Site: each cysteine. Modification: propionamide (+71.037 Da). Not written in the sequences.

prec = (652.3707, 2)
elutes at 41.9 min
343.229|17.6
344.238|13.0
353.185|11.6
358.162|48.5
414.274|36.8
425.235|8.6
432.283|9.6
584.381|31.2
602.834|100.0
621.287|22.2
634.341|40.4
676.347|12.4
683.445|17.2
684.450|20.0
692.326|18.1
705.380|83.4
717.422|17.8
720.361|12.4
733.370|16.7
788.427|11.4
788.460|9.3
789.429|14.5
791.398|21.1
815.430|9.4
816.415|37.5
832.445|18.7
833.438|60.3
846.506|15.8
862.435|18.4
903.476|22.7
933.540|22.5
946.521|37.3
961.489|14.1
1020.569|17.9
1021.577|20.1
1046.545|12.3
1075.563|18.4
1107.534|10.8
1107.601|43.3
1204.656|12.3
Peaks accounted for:
ion	m/z
y3	343.229
y4	414.274
y6	584.381
y7	683.445
y8	846.506
y9	933.540
y10	1020.569
y11	1107.601
y12	1204.656
y12^2	602.834
b6	621.287
b7	720.361
b8	791.398
b10	961.489
b4-H2O	353.185
y10+i	1021.577
Putative peptide: VPSSSYVAVAPVK 99%
Modifications: none
Chemical formula: C60H98N14O18
Matched intensity: 42%
Bonds covered: 10 of 12
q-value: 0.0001
Observed mass: 1302.727 Da

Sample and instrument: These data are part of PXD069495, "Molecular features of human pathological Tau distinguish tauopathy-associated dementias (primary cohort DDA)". The sample was sourced from Homo sapiens. Sample conditions: material: cerebral cortex; clinical group: Alzheimer disease; extract: sarkosyl-insoluble fraction. Digestion of the proteins employed trypsin. The data come from timsTOF Pro.